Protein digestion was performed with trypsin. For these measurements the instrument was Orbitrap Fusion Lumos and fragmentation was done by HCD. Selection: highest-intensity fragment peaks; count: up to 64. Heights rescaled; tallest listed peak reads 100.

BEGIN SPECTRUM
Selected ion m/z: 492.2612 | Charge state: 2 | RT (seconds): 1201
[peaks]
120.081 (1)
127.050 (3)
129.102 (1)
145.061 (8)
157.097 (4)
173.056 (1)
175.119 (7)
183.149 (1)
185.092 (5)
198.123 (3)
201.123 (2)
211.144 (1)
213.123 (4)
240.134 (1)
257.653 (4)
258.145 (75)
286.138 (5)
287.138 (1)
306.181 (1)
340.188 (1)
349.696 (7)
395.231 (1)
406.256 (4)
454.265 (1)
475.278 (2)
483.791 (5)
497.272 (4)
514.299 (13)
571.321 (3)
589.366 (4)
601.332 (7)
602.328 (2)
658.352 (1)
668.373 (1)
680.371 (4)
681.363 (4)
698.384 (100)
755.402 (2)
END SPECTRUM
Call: (cam)-DLPSPIER (uncertain, 55%); alternatively D(cam)LPSPIER (outside chance, 35%)
Same sequence; the site is what is uncertain.
Observed mass: 982.508 Da
Assigned peaks, assuming the first: 698.384 (y6) | 258.145 (a2) | 514.299 (y4) | 145.061 (a1) | 175.119 (y1) | 601.332 (y5) | 349.696 (y6²⁺) | 185.092 (int PS) | 286.138 (b2) | 681.363 (y6-NH3) | 257.653 (y4²⁺) | 157.097 (int PS-CO) | 497.272 (y4-NH3) | 173.056 (b1) | 183.149 (int LP-CO) | 287.138 (y2-NH3) | 340.188 (int PIE) | 211.144 (int LP) | 395.231 (int LPSP)